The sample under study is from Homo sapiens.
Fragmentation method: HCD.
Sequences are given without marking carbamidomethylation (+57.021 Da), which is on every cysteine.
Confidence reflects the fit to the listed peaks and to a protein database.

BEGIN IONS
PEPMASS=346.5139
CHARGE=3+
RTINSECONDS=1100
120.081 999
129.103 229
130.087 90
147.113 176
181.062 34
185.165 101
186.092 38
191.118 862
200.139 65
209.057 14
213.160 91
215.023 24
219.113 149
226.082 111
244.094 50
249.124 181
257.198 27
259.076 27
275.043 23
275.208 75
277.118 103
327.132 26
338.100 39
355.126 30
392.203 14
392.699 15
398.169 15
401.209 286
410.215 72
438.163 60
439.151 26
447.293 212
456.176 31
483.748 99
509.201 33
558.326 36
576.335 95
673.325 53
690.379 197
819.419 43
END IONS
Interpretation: AFENETAKK 99%
Modified residues: none
Precursor mass error: +0.9 ppm
Intensity explained: 86%
Bonds covered: 7 of 8
Protein's organism: Homo sapiens
Observed mass: 1036.520 Da
Order not shown by the fragments: T6-A7
Labelled peaks:
y1 +K	147.113
y2 +K	275.208
y4 +TA	447.293
y5 +E	576.335
y6 +N	690.379
y7 +E	819.419
y7^2	410.215
y8^2 +F	483.748
b2 +AF	219.113
y1-H2O	129.103
y1-NH3	130.087
y2-H2O	257.198
y5-H2O	558.326
y7-H2O^2	401.209
a2	191.118
AK internal	200.139
EN-H2O internal	226.082
EN internal	244.094
FE-CO internal	249.124
FE internal	277.118
immonium F	120.081